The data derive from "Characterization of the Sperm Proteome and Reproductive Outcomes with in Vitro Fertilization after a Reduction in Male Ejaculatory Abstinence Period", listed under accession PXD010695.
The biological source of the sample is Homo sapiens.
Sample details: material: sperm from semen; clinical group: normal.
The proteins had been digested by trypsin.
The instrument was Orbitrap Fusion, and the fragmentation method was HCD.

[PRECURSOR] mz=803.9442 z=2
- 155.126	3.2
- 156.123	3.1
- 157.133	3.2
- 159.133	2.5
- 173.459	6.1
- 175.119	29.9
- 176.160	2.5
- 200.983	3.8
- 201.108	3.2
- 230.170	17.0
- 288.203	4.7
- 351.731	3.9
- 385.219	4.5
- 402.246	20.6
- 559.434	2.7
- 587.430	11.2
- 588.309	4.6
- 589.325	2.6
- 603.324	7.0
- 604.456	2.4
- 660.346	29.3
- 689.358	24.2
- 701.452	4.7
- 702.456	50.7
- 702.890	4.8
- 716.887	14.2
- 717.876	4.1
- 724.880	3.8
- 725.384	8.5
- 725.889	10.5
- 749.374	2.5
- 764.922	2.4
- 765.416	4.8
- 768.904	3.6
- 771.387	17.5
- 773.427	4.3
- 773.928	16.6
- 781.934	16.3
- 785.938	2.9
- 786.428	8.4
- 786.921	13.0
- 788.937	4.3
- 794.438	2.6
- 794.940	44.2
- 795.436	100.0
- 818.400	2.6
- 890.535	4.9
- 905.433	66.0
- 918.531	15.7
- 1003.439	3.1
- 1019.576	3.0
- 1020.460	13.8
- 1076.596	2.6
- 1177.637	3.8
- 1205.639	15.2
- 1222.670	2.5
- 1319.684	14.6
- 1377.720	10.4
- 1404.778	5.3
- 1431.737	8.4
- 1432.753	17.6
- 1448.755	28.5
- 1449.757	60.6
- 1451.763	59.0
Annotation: {"y1 +R": 175.119, "y2 +I": 288.203, "y3 +N": 402.246, "y5 +GE": 588.309, "y6 +T": 689.358, "y7 +E": 818.400, "y8 +S": 905.433, "y9 +D": 1020.460, "b1 +(+229.16)-K(+229.16)": 587.430, "b2 +D": 702.456, "b4 +SE": 918.531, "b5 +T": 1019.576, "b6 +G": 1076.596, "b7 +E": 1205.639, "b7²⁺": 603.324, "b8 +N": 1319.684, "b8²⁺": 660.346, "b9²⁺ +I": 716.887, "y3-NH3": 385.219, "y9-NH3": 1003.439, "a1": 559.434, "a4": 890.535, "prec-H2O²⁺": 794.940, "prec-NH3²⁺": 795.436, "cleaved tag": 230.170}
Putative IDs:
1) (+229.16)-K(+229.16)DSETGENIR | 99%
Modified residues: a TMT 6/10/11-plex tag on the N-terminus and a TMT 6/10/11-plex tag on K1
Molecular formula: C61[13C]8H117N17[15N]2O24
Calculated mass: 1605.8728 Da
Mass error: +0.7 ppm
Backbone bonds with an ion: 9 of 9
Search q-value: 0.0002
Observed mass: 1605.874 Da
Residues whose order the peaks leave open: none